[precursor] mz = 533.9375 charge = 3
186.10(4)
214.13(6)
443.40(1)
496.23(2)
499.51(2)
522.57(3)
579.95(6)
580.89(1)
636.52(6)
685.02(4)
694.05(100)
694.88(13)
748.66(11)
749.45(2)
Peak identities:
ion	m/z
y11^2+	579.95
y12^2+	636.52
y13^2+	694.05
b2	214.13
y13-H2O^2+	685.02
a2	186.10
Proposed peptides: {"NVDLSADTTHNITAK": "90%"}
Error: +0.4 ppm
Bonds covered: 3 of 14
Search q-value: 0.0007
Order taken from the database: N1-V2, S5-K15

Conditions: The study covers Bathymodiolus thermophilus and Bathymodiolus azoricus. Conditions of this sample: material: gill tissue. Digestion of the proteins employed trypsin. Fragment masses are of low resolution, good to about 0.5 m/z.